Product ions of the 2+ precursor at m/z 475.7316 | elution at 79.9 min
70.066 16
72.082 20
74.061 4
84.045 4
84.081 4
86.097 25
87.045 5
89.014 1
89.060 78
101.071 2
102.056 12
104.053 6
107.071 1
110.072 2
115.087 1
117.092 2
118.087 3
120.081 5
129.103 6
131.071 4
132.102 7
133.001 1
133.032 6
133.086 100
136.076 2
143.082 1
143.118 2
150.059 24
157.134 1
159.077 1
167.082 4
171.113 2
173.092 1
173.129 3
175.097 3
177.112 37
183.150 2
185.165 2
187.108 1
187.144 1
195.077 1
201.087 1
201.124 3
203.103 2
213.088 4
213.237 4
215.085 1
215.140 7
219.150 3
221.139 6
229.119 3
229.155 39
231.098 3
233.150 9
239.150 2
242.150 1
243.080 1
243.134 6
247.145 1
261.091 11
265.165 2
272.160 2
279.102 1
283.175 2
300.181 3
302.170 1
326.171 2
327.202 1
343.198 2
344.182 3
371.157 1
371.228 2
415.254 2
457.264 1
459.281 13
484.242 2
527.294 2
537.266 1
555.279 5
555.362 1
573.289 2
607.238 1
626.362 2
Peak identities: 150.059 -> y1, 279.102 -> y2, 231.098 -> b2, 573.289 -> b6, 261.091 -> y2-H2O, 213.088 -> b2-H2O, 371.157 -> b4-H2O, 484.242 -> b5-H2O, 555.279 -> b6-H2O, 74.061 -> a1, 203.103 -> a2, 72.082 -> immonium V, 84.045 -> immonium E-H2O, 86.097 -> immonium L/I, 102.056 -> immonium E, 104.053 -> immonium M
Proposed sequence: TETGLAVEM
Estimated probability: 80%
Close rivals: TETGIAVEM (15%)
I/L variants: identical fragment masses.

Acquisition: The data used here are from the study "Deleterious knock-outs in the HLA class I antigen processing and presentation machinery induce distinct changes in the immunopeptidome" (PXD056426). Sample source (organism): Homo sapiens. Sample details: strain: HAP1; material: cultured cells; extract: HLA class I immunopeptides (W6/32 immunoprecipitation). No protease digestion was performed before the peptides were measured. Measured on Q Exactive HF (HCD).